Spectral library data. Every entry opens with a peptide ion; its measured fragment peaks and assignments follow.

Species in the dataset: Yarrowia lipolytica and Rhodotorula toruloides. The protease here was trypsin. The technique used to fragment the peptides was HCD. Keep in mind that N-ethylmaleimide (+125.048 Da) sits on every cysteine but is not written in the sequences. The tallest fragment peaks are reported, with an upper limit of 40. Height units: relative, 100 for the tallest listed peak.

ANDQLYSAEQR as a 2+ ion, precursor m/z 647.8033
[169.0599] 5 (b2-NH3)
[175.1183] 7 (y1)
[178.3166] 6
[186.0866] 11 (b2)
[244.0923] 8 (int(DQ))
[251.1503] 4
[284.0861] 3 (b3-NH3)
[290.1458] 8
[301.1138] 13 (b3)
[303.1774] 12 (y2)
[316.1252] 4
[318.1412] 8
[338.1824] 5
[357.1768] 4 (int(DQL))
[358.1351] 6 (int(NDQ))
[394.1370] 3
[397.2075] 12
[412.1459] 7 (b4-NH3)
[429.1729] 10 (b4)
[432.2199] 6 (y3)
[480.2088] 4
[488.7465] 5 (y8-H2O(2+))
[497.2352] 3
[503.2577] 12 (y4)
[507.2188] 3
[508.2008] 3
[514.2618] 5 (a5)
[525.2313] 7 (b5-NH3)
[542.2574] 9 (b5)
[590.2893] 46 (y5)
[594.2385] 3
[629.3363] 5
[638.7827] 4
[705.3289] 3
[753.3528] 100 (y6)
[866.4356] 44 (y7)
[994.4936] 12 (y8)
[1004.3904] 3
[1109.5193] 22 (y9)
[1234.5271] 6
Estimated confidence: high, 99%

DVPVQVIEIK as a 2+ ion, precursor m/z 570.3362
[129.1012] 2 (y1-H2O)
[147.1116] 3 (y1)
[169.1323] 12 (int(VP-CO))
[187.1065] 26 (a2)
[197.1272] 9 (int(VP))
[215.1014] 5 (b2)
[260.1956] 6 (y2)
[312.1541] 1 (b3)
[325.1858] 5 (int(PVQ))
[371.2278] 1 (y3-H2O)
[389.2380] 2 (y3)
[424.2543] 4 (int(VPVQ))
[454.7752] 1 (y8-NH3(2+))
[456.7553] 5
[463.2885] 100 (y8(2+))
[470.2589] 1 (int(QVIE))
[492.2739] 1
[502.3228] 3 (y4)
[537.3387] 2 (int(PVQVI))
[601.3906] 6 (y5)
[666.3804] 6 (int(PVQVIE))
[711.4379] 2 (y6-H2O)
[712.4225] 3 (y6-NH3)
[729.4489] 23 (y6)
[779.4638] 2
[828.5170] 8 (y7)
[912.5021] 2
[925.5693] 34 (y8)
Estimated confidence: high, 99%

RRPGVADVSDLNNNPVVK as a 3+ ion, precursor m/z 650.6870
[129.1012] 9 (y1-H2O)
[130.0851] 8 (y1-NH3)
[147.1114] 15 (y1)
[157.1323] 6
[197.1274] 6 (int(PV))
[245.0748] 6
[246.1797] 13 (y2)
[376.7104] 47 (b7(2+))
[442.3010] 11 (y4)
[465.5751] 10
[497.9162] 7
[503.5890] 31
[527.2730] 42 (b10(2+))
[535.9391] 7
[553.9545] 12
[583.8165] 6 (b11(2+))
[606.2772] 12
[628.2902] 25
[640.8370] 19 (b12(2+))
[641.3210] 9
[644.6870] 5 (parent-H2O(3+))
[645.0118] 15 (parent-NH3(3+))
[697.8570] 25 (b13(2+))
[740.8843] 7
[746.3647] 10 (b14-NH3(2+))
[754.8793] 100 (b14(2+))
[795.8521] 7
[796.3461] 14
[803.4019] 7 (b15(2+))
[838.9412] 15
[843.3784] 6
[844.4056] 8
[852.9338] 60 (b16(2+))
[888.4772] 9 (y17-H2O(2+))
[897.5126] 12 (y8)
[902.4738] 35 (b17(2+))
[946.0033] 6
[1114.5331] 8
[1115.5398] 13
[1198.6366] 14 (y11)
Estimated confidence: high, 99%

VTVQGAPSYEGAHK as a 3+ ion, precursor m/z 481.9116
[117.1019] 6
[128.1067] 13
[136.0753] 16 (imm(Y))
[173.1282] 49 (a2)
[183.1126] 13 (b2-H2O)
[186.0869] 7 (int(QG))
[201.1232] 30 (b2)
[228.1341] 19 (int(VQ))
[257.1244] 15 (int(QGA))
[282.1811] 12 (b3-H2O)
[284.1720] 8 (y2)
[285.1557] 14 (int(VQG))
[329.1825] 5 (int(TVQ))
[356.1928] 10 (int(VQGA))
[412.2299] 18 (y4)
[415.2076] 7 (y12(3+))
[435.7087] 12 (y8-H2O(2+))
[439.2300] 5
[444.7143] 77 (y8(2+))
[480.2325] 6 (y9(2+))
[508.7434] 17 (y10(2+))
[538.2982] 6 (b6-H2O)
[541.2717] 14 (y5)
[554.7620] 5
[555.2549] 5
[556.3065] 5 (b6)
[563.7670] 37 (y11-H2O(2+))
[564.2596] 46 (y11-NH3(2+))
[572.7723] 19 (y11(2+))
[604.7894] 7
[622.3062] 16 (y12(2+))
[672.8296] 9 (y13(2+))
[704.3357] 17 (y6)
[742.3157] 5
[791.3659] 21 (y7)
[870.4017] 10 (y8-H2O)
[888.4178] 100 (y8)
[959.4546] 8 (y9)
[1016.4761] 46 (y10)
[1127.5048] 7 (y11-NH3)
Estimated confidence: high, 99%

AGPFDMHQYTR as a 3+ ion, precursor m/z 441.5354
[110.0703] 8 (imm(H))
[120.0797] 5 (imm(F))
[127.0854] 9 (int(GP-CO))
[129.0648] 8 (b2)
[155.0803] 5 (int(GP))
[175.1177] 7 (y1)
[199.1431] 3
[217.1321] 11 (int(PF-CO))
[245.1273] 3 (int(PF))
[269.1051] 3 (int(MH))
[275.1415] 3 (y4-H2O(2+))
[276.1652] 4 (y2)
[300.6326] 4
[314.6296] 3
[352.6762] 15 (y5(2+))
[360.1542] 15 (int(PFD))
[378.6582] 4 (b7(2+))
[393.1734] 8 (int(QYT))
[398.8490] 100 (y9(3+))
[412.2551] 4
[417.1750] 3 (int(GPFD))
[417.8557] 7 (y10(3+))
[418.1967] 26 (y6(2+))
[439.2286] 14 (y3)
[475.7098] 28 (y7(2+))
[491.1922] 3 (int(PFDM))
[540.2390] 4 (y8-H2O(2+))
[540.7317] 6 (y8-NH3(2+))
[549.2446] 79 (y8(2+))
[567.2874] 29 (y4)
[568.8508] 7
[569.3503] 7
[584.3505] 5
[597.7705] 37 (y9(2+))
[626.2814] 25 (y10(2+))
[628.2522] 3 (int(PFDMH))
[704.3445] 17 (y5)
[835.3846] 9 (y6)
[950.4102] 13 (y7)
[1097.4821] 7 (y8)
Estimated confidence: high, 99%

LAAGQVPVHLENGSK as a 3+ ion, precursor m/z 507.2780
[129.0647] 4 (int(AG))
[143.0804] 2 (int(AA))
[147.1116] 2 (y1)
[157.1323] 40 (a2)
[169.1323] 2
[185.1272] 31 (b2)
[186.0861] 10 (int(GQ))
[229.1174] 8
[256.1643] 3 (b3)
[257.1231] 29 (int(AGQ))
[285.1545] 3 (int(GQV))
[328.1594] 6 (int(AAGQ))
[328.1975] 6
[356.1918] 9 (int(AGQV))
[376.1855] 10
[382.2070] 2 (int(GQVP))
[392.7001] 6 (y7(2+))
[399.2341] 3
[405.2079] 3 (y4)
[427.2288] 5
[490.7604] 31 (y9(2+))
[534.2508] 4 (y5)
[540.2953] 14 (y10(2+))
[595.3186] 2 (y11-H2O(2+))
[595.8113] 5 (y11-NH3(2+))
[604.3230] 3 (y11(2+))
[624.3223] 2 (y12-NH3(2+))
[632.8347] 26 (y12(2+))
[647.3344] 8 (y6)
[659.3489] 2 (y13-H2O(2+))
[659.8410] 5 (y13-NH3(2+))
[668.3531] 79 (y13(2+))
[695.3597] 2 (y14-NH3(2+))
[703.8712] 39 (y14(2+))
[784.3927] 12 (y7)
[883.4617] 4 (y8)
[962.5045] 4 (y9-H2O)
[963.4888] 4 (y9-NH3)
[980.5135] 100 (y9)
[1079.5804] 9 (y10)
Estimated confidence: high, 99%